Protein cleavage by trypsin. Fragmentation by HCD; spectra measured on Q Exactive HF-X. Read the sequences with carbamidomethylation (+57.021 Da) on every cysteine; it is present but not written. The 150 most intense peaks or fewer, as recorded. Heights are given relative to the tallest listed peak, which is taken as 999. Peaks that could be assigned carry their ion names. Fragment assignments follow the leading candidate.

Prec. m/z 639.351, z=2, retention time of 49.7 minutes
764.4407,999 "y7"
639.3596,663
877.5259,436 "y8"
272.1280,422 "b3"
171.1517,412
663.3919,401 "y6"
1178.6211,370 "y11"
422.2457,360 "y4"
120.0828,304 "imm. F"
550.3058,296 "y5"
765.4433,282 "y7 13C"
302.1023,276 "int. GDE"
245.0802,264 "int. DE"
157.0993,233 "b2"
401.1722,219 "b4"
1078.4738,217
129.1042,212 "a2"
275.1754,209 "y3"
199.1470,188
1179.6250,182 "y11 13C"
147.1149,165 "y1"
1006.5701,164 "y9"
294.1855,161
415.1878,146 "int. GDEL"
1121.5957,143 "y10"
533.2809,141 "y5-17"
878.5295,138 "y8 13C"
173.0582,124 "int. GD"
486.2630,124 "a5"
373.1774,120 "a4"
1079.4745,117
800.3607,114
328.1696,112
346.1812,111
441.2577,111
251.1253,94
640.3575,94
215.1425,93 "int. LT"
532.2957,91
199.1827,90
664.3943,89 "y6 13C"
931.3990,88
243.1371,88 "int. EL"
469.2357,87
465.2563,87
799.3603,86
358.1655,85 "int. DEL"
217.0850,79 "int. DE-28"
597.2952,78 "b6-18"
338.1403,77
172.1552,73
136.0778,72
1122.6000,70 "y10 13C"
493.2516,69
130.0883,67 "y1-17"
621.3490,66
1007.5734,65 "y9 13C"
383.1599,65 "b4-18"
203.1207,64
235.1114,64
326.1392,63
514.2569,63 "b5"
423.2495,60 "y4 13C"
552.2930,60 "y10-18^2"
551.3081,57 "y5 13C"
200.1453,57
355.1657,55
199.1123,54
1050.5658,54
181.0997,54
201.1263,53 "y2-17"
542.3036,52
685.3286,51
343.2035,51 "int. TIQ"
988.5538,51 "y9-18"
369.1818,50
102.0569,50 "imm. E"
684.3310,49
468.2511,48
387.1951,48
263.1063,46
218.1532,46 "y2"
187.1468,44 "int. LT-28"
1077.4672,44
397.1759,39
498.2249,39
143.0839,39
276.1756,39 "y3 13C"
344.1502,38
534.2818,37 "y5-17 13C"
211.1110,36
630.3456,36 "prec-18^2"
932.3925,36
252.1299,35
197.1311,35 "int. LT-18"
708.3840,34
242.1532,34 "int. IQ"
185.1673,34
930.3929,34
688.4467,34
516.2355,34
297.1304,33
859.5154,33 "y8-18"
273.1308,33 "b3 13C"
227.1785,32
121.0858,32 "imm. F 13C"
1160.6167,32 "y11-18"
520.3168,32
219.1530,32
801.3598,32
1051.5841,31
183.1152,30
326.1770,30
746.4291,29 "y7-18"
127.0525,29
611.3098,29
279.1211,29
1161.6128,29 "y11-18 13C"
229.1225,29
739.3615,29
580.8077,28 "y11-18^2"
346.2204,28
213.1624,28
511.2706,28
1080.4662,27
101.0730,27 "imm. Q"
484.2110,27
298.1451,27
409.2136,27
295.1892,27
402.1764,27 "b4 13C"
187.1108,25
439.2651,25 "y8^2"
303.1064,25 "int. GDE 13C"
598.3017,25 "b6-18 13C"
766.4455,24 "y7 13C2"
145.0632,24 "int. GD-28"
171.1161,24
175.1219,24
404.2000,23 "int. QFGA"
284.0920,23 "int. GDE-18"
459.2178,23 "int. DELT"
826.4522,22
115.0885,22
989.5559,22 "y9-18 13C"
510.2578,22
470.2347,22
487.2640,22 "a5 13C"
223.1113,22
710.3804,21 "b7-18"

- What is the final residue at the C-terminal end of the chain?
  K, that is, lysine.

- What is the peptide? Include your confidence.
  {"VGDELTIQFGAK": "99%"}
Likely co-fragmented peptide: VVFMDSSTDFK (2+, m/z 638.31): 199.1470: b2, 294.1855: y2, 409.2136: y3, 684.3310: y6, 799.3603: y7, 1077.4672: y9